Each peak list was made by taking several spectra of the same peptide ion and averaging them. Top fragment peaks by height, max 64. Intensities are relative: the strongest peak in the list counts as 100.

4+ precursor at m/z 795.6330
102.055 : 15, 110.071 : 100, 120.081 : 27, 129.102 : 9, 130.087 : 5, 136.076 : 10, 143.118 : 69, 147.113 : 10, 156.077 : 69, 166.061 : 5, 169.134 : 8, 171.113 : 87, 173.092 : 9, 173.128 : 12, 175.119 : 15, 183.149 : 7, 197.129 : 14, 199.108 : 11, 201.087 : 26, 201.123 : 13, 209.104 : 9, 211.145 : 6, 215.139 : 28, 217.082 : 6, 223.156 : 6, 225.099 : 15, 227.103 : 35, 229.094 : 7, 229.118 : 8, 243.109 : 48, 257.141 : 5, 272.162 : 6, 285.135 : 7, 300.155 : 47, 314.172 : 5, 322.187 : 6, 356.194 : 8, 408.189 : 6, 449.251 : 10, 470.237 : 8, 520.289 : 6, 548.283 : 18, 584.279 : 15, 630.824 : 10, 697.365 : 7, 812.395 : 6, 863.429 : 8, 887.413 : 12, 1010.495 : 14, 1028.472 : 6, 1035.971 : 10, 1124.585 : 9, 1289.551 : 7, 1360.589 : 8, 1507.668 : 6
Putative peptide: VAEIPELHAVSEFIHFAC[Carbamidomethyl]TSEDINNLSH, 90%
Protein: Adenylosuccinate lyase (purB, P0AB89); Organism: Escherichia coli; Residues the ladder does not order: V1-A2, I4-H15, C18-T19, S20-E21
Labelled peaks: {"immonium E": 102.055, "immonium H": 110.071, "immonium F": 120.081, "a2": 143.118, "y1": 156.077, "b2": 171.113, "int(AE-CO)": 173.092, "int(LS-CO)": 173.128, "int(IP-CO)": 183.149, "int(PE-CO)": 199.108, "int(AE)": 201.087, "int(LS)": 201.123, "int(HA)": 209.104, "int(IP)": 211.145, "int(SE)": 217.082, "y2-H2O": 225.099, "int(PE)": 227.103, "int(NN)": 229.094, "int(DI)": 229.118, "y2": 243.109, "int(HF-CO)": 257.141, "a3": 272.162, "int(HF)": 285.135, "b3": 300.155, "int(AEI)": 314.172, "int(LHA)": 322.187, "y3": 356.194, "y4": 470.237, "int(PELHA)": 548.283, "y5": 584.279, "y6": 697.365, "y7": 812.395, "y9": 1028.472, "y11": 1289.551, "y12": 1360.589, "y13": 1507.668}

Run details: In terms of species, the sample is from Escherichia coli. Fragmentation technique: HCD.